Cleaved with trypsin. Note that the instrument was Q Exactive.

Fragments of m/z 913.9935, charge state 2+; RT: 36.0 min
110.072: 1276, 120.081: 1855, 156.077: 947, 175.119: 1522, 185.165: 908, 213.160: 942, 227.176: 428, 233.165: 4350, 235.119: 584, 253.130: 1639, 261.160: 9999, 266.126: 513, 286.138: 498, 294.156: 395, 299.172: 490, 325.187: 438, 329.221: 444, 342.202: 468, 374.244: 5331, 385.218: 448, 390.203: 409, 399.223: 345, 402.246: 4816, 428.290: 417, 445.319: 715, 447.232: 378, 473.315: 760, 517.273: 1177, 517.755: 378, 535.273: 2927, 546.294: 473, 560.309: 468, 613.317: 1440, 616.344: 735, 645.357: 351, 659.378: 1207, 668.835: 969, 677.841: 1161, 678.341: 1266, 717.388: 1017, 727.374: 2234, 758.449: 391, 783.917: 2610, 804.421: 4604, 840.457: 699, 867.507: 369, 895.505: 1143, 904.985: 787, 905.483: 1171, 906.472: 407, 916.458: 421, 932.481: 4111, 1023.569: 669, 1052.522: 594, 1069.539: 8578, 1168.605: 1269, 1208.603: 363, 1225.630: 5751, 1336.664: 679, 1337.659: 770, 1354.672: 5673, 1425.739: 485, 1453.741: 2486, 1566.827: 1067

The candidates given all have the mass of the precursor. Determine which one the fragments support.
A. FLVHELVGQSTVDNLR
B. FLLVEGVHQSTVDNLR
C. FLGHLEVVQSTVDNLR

Answer: B, FLLVEGVHQSTVDNLR. b and y ions that find a matching peak: 14 for A, 27 for B and 14 for C.

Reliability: 99%
Labelled peaks:
mz,ion
261.160,b2
1069.539,y9
1225.630,y11
1354.672,y12
374.244,b3
402.246,y3
804.421,y7
233.165,a2
932.481,y8
535.273,y9++
783.917,y14++
1453.741,y13
727.374,y13++
120.081,imm(F)
175.119,y1
613.317,y11++
110.072,imm(H)
1168.605,y10
678.341,y12++ isotope
659.378,b6
517.273,y4
905.483,precursor-NH3++
677.841,y12++
895.505,b8
1566.827,y14
717.388,y6
668.835,y12-H2O++
213.160,int. LV
185.165,int. LV-CO
904.985,precursor-H2O++
1337.659,y12-H2O isotope
473.315,b4
616.344,y5
445.319,a4
840.457,y15++
1336.664,y12-H2O
1023.569,b9
1052.522,y9-NH3
266.126,int. HQ
286.138,int. VEG
1425.739,b13
342.202,int. LVE
385.218,y3-NH3
227.176,int. LL
294.156,int. GVH
758.449,b7
867.507,a8
1208.603,y11-NH3
399.223,int. LVEG